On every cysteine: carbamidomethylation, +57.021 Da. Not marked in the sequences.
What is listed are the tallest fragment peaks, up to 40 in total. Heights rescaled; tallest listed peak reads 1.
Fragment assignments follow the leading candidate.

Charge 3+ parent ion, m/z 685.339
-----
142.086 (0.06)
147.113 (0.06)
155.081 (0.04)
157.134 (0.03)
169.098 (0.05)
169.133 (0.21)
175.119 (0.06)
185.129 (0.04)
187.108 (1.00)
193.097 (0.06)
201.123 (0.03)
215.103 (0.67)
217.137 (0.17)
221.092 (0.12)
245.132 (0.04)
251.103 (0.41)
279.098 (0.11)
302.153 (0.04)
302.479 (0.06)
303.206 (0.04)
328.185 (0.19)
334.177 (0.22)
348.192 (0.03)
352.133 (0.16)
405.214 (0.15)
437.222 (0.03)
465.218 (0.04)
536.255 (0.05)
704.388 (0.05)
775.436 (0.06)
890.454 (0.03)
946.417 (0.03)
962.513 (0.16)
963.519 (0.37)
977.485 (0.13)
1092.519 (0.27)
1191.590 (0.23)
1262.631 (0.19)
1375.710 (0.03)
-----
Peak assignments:
  147.11 y1+
  303.21 y3+
  704.39 y7+
  775.44 y8+
  890.45 y9+
  977.49 y10+
  1092.52 y11+
  1191.59 y12+
  1262.63 y13+
  1375.71 y14+
  215.10 b2+
  328.19 b3+
  962.51 b9+
  437.22 y9-NH3++
  187.11 a2+
  157.13 internal LA-CO
  185.13 internal LA
  193.10 internal GY-CO
  217.14 internal LM-CO
  221.09 internal GY
  245.13 internal LM
  302.15 internal LMG
  334.18 internal GYL
  348.19 internal YLA
  352.13 internal MGY
  405.21 internal GYLA
  465.22 internal LMGY
Best match: DVLMGYLAVDSDAGSEKGVK
Conf.: 99%
Elemental formula: C88H144N22O32S
Calculated mass: 2053.0038 Da
Intensity explained: 74%
Bonds covered: 12 of 19
Precursor neutral mass: 2052.995 Da
Order not fixed by the main ion series: D1-V2, M4-Y6, G14-K17, G18-V19

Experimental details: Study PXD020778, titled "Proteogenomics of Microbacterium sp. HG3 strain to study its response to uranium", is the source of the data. Sample origin: Microbacterium sp. Enzyme used for proteolysis: trypsin. Measurements were performed with Q Exactive HF as the instrument.